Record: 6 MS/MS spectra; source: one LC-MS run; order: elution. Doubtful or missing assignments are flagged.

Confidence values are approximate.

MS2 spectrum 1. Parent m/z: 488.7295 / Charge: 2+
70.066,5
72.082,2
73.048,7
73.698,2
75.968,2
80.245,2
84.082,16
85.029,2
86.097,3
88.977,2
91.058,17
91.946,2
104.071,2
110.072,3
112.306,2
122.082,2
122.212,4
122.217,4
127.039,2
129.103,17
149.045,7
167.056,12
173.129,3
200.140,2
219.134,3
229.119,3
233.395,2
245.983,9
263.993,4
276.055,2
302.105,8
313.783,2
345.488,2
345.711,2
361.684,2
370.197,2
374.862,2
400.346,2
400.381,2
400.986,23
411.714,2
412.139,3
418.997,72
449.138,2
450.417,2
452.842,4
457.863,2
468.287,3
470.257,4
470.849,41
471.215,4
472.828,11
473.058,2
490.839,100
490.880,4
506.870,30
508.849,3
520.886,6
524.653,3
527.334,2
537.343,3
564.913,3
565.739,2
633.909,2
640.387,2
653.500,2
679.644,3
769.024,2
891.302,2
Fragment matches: no ion series assigned
Potential peptides: unknown

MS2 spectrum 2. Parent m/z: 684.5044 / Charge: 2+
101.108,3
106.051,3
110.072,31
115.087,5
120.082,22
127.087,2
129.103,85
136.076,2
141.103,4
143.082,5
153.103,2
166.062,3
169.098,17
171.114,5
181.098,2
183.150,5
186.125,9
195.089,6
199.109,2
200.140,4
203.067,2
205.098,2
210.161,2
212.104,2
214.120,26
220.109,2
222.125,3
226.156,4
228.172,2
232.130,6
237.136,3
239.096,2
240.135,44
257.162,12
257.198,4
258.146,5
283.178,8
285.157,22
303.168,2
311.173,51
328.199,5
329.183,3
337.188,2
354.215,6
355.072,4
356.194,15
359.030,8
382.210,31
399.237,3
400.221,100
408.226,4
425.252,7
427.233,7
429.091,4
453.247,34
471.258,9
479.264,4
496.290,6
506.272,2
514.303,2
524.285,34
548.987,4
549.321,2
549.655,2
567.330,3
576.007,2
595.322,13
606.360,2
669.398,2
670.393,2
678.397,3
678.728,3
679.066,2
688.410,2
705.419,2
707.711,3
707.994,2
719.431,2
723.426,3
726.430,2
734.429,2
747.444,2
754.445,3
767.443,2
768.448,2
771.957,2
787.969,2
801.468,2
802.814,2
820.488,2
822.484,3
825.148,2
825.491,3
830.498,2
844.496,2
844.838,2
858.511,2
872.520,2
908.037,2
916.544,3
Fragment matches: no ion series assigned
Potential peptides: unidentified

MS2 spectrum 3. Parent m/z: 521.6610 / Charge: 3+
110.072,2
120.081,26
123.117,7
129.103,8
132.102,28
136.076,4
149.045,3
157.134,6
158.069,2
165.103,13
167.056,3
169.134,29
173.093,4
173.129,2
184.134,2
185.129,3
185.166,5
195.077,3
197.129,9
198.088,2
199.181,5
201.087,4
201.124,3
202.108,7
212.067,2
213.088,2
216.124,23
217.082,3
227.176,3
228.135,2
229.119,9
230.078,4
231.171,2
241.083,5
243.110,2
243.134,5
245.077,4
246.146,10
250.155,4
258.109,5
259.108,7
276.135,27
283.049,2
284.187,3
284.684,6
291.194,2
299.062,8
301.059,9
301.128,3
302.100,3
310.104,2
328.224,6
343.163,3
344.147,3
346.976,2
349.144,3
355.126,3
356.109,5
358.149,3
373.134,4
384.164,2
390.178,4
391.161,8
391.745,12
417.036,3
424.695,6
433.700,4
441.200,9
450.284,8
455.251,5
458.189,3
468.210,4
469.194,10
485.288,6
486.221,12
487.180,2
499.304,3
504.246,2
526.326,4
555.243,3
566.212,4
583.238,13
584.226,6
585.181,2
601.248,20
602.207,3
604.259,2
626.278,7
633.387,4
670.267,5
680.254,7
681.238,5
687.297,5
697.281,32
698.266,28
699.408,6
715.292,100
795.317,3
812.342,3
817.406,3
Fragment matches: no ion series assigned
Potential peptides: unassigned

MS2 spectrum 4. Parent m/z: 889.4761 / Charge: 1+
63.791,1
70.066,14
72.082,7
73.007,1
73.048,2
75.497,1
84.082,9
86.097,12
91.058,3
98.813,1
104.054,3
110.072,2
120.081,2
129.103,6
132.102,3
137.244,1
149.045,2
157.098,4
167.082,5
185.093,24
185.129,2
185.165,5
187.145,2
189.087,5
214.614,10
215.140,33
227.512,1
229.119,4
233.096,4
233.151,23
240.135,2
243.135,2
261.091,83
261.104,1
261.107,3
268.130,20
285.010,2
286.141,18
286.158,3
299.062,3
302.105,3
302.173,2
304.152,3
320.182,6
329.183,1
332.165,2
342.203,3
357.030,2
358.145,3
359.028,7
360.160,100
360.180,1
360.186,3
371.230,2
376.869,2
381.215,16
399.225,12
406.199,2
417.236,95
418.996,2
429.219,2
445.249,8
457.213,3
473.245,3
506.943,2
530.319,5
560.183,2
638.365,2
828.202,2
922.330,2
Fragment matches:
132.102  y1
233.151  y2
320.182  y3
417.236  y4
530.319  y5
261.091  b2
360.160  b3
473.245  b4
215.140  y2-H2O
302.173  y3-H2O
399.225  y4-H2O
233.096  a2
332.165  a3
445.249  a4
157.098  int(PS-CO)
167.082  int(PS-H2O)
185.093  int(PS)
189.087  int(ST)
229.119  int(EV)
268.130  int(PST-H2O)
286.141  int(PST)
342.203  int(EVI)
70.066  P immonium
72.082  V immonium
86.097  L/I immonium
104.054  M immonium
Potential peptides:
* MEVIPSTL - fairly high, 95%
Theoretical neutral mass: 888.4627 Da | Mass error: +6.9 ppm | Backbone bonds with an ion: 6 of 7

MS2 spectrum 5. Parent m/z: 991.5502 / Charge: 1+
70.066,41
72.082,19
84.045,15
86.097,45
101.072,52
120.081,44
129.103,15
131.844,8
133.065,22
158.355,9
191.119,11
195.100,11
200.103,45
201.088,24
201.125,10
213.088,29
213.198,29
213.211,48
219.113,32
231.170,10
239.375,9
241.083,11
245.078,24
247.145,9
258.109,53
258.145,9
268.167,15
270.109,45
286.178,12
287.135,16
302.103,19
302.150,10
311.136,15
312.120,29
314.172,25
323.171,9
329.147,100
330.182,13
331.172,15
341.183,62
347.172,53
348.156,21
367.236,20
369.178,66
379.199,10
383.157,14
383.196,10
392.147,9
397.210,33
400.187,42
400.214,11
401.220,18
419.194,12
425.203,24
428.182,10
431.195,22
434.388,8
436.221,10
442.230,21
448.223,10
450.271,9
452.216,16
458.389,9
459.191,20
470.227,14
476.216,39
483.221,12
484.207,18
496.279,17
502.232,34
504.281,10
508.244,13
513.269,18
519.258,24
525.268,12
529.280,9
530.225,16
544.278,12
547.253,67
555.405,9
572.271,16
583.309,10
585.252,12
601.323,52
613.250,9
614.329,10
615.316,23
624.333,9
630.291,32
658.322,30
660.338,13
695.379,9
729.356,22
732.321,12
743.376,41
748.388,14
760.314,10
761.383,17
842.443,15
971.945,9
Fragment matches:
231.170  y2
219.113  b2
347.172  b3
476.216  b4
547.253  b5
660.338  b6
761.383  b7
459.191  b4-NH3
530.225  b5-NH3
743.376  b7-H2O
842.443  b8-H2O
191.119  a2
448.223  a4
519.258  a5
268.167  int(ALT-H2O)
286.178  int(ALT)
311.136  int(AQE-H2O)
314.172  int(EAL)
329.147  int(AQE)
400.187  int(AQEA)
442.230  int(QEAL)
72.082  V immonium
84.045  E-H2O immonium
86.097  L/I immonium
101.072  Q immonium
120.081  F immonium
Potential peptides:
* FAQEALTVL - fairly high, 95%
Theoretical neutral mass: 990.5386 Da | Mass error: +4.4 ppm | Backbone bonds with an ion: 6 of 8

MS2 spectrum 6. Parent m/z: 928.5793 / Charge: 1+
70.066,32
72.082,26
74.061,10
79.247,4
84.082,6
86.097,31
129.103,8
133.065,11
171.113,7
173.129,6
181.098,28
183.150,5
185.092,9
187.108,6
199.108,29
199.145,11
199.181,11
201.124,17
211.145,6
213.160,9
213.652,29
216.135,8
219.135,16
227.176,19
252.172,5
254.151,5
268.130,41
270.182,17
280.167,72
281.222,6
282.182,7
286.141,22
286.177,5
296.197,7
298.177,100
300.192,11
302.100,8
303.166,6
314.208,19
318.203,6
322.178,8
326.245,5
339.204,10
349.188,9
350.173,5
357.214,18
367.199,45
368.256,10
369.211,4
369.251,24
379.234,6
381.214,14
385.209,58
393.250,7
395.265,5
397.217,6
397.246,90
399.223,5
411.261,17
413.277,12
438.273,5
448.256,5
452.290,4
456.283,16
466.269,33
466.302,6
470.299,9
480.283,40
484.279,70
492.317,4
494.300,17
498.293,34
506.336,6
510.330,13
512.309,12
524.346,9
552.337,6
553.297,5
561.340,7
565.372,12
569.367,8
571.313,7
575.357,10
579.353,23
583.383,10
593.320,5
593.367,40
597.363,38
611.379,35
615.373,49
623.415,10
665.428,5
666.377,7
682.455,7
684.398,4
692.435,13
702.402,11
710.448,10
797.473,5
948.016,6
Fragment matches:
219.135  y2
318.203  y3
615.373  y6
702.402  y7
227.176  b2
314.208  b3
411.261  b4
512.309  b5
611.379  b6
710.448  b7
797.473  b8
201.124  y2-H2O
300.192  y3-H2O
597.363  y6-H2O
684.398  y7-H2O
393.250  b4-H2O
494.300  b5-H2O
593.367  b6-H2O
692.435  b7-H2O
199.181  a2
583.383  a6
682.455  a7
268.130  int(SPT-H2O)
280.167  int(LSP-H2O)
286.141  int(SPT)
286.177  int(VVS)
298.177  int(LSP)
385.209  int(SPTV)
397.246  int(PTVV)
399.223  int(LSPT)
484.279  int(PTVVS)
70.066  P immonium
72.082  V immonium
74.061  T immonium
86.097  L/I immonium
Potential peptides:
* ILSPTVVSI - high, 98%
Theoretical neutral mass: 927.5641 Da | Mass error: +8.6 ppm | Backbone bonds with an ion: 7 of 8

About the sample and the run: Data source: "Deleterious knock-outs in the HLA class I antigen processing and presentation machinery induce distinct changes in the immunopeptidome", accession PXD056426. The sample derives from Homo sapiens. Digestion enzyme: none used. Precursors were fragmented using HCD; instrument: Q Exactive HF.